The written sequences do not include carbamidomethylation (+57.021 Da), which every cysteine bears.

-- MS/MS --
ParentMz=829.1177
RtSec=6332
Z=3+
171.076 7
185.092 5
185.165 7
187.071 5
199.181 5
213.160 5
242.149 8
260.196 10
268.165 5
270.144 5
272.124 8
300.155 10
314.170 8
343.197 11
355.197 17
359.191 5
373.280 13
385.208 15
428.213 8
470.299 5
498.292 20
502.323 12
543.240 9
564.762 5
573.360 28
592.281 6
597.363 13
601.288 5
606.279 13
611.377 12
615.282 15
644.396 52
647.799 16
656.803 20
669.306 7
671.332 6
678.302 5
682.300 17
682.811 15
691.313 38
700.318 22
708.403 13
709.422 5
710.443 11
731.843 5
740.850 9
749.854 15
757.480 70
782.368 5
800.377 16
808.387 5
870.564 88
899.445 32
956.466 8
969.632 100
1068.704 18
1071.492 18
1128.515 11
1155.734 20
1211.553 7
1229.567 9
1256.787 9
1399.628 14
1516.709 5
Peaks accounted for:
y2 260.196
y3 373.280
y4 502.323
y5 573.360
y6 644.396
y7 757.480
y8 870.564
y9 969.632
y10 1068.704
y11 1155.734
y12 1256.787
b2 187.071
b3 300.155
b4 428.213
b5 543.240
b6 671.332
b7 800.377
b8 899.445
b9 956.466
b10 1071.492
b11 1128.515
b11++ 564.762
b12 1229.567
b12++ 615.282
b15 1516.709
b16++ 808.387
b7-H2O 782.368
b12-H2O 1211.553
b12-H2O++ 606.279
b13-H2O++ 656.803
b14-H2O 1399.628
b14-H2O++ 700.318
b15-H2O++ 749.854
internal VI-CO 185.165
internal VI 213.160
internal LQ 242.149
internal VGD 272.124
internal AEL 314.170
internal IAAE 385.208
Putative peptide: ADLQDKEVGDGTTSVVIIAAELLK 99%
Elemental formula: C108H185N27O39
Precursor error: -0.4 ppm
Share of listed intensity explained: 73%
Bonds covered: 21 of 23
From protein: T-complex protein 1 subunit alpha (TCP1, P17987)
Organism: Homo sapiens
Order taken from the database: A1-D2, L23-K24

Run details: Species: Homo sapiens. Method used for fragmentation: HCD.